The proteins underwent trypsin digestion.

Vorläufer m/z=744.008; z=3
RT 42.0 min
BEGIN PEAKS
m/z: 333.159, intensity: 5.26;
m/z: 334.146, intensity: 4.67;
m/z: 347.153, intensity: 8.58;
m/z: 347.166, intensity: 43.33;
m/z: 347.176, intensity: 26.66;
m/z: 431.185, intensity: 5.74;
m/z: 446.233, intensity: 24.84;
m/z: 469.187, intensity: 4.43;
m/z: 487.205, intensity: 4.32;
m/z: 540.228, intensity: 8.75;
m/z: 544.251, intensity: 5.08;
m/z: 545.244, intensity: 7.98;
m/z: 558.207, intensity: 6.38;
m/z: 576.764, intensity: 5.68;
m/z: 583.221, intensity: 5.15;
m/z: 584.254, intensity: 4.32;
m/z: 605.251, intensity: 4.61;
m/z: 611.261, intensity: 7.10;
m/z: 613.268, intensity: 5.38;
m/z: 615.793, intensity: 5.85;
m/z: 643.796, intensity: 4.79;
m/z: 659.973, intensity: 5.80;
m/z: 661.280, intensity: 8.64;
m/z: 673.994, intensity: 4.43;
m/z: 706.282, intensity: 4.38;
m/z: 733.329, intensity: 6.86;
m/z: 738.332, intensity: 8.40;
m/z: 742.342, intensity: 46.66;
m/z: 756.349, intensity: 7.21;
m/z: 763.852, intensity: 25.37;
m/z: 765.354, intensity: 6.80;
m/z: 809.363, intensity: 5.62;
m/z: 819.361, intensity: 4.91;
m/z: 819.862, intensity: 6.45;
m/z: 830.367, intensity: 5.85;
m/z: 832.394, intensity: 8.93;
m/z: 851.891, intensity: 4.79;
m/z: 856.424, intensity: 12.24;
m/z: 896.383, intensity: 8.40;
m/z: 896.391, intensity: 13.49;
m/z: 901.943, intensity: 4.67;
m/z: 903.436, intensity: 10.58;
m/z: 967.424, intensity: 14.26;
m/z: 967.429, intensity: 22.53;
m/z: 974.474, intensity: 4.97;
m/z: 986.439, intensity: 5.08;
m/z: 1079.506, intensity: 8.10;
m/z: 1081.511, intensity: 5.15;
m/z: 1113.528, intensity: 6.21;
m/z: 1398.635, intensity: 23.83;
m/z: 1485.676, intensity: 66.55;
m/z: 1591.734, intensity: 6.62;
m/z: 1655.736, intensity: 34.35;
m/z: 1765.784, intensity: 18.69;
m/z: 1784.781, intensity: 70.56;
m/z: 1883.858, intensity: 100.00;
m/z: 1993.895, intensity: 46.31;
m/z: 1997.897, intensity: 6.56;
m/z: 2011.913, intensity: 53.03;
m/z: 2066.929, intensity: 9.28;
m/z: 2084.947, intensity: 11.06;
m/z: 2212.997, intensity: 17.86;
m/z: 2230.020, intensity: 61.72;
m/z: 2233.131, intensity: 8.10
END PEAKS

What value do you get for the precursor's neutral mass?
The calculation (m/z − 1.00728) × 3 returns 2229.002 Da.

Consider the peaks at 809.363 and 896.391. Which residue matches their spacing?
Gap of 87.028 observed, consistent with residue mass 87.032 for serine (S).

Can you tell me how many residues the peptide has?
Peptide length = 20 residues.

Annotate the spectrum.
b3 347.176 | b4 446.233 | y5 545.244 | precursor-NH3^3+ 738.332 | y14^2+ 763.852 | y7 809.363 | y15-H2O^2+ 819.361 | y15-NH3^2+ 819.862 | b7 832.394 | y8 896.391 | y9 967.429 | b9-NH3 986.439 | y13 1398.635 | y15 1655.736 | y16 1784.781 | y17 1883.858 | y18-H2O 1993.895 | y18 2011.913 | b19-NH3 2066.929 | precursor 2230.020

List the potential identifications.
FAQVEEQNGFIASYTHM(+15.99)GGK
Match probability: 0.99
Alternative assignments: none in contention

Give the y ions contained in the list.
y5, y7, y8, y9, y13, y14, y15, y16, y17 and y18.

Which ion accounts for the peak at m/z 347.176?
The peak at m/z 347.176 comes from b3, that is, the first 3 residues (FAQ), charge 1+.

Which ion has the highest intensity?
At m/z 1883.858: y17, corresponding to the last 17 residues (VEEQNGFIASYTHMGGK), charge 1+.